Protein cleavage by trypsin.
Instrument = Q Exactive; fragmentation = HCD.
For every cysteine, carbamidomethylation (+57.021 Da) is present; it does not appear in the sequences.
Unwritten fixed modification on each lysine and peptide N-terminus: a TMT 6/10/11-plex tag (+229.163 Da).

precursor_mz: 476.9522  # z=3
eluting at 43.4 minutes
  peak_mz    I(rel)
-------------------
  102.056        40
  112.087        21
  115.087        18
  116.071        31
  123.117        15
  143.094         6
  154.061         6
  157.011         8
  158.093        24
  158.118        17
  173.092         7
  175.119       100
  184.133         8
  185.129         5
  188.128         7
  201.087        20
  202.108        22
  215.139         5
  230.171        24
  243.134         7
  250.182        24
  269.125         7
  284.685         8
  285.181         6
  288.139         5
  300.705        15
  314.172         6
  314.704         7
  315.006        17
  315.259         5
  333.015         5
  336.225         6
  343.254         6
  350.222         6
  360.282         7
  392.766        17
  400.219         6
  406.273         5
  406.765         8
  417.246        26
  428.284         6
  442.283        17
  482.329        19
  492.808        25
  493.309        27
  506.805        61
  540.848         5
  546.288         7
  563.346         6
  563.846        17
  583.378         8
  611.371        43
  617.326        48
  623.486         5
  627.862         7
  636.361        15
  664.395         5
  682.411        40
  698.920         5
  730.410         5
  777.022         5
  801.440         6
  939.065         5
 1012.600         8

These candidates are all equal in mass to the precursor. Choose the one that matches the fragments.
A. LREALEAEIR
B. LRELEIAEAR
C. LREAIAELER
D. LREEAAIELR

Final answer: C, LREAIAELER.

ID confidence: very strong
Ions assigned: y1+ = 175.12; y3+ = 417.25; y4+ = 546.29; y5+ = 617.33; y6+ = 730.41; y7+ = 801.44; b1+ = 343.25; b2++ = 250.18; b3++ = 314.70; b4++ = 350.22; b5++ = 406.77; b6++ = 442.28; b7+ = 1012.60; b7++ = 506.81; b8++ = 563.35; b9++ = 627.86; y1-NH3+ = 158.09; y3-NH3+ = 400.22; b2-NH3+ = 482.33; b3-NH3+ = 611.37; b4-NH3+ = 682.41; a1+ = 315.26; int(EA-CO) = 173.09; int(AI) = 185.13; int(EA) = 201.09; int(EL-CO) = 215.14; int(EL) = 243.13; int(EAI) = 314.17; immonium E = 102.06; immonium R-NH3 = 112.09; cleaved tag = 230.17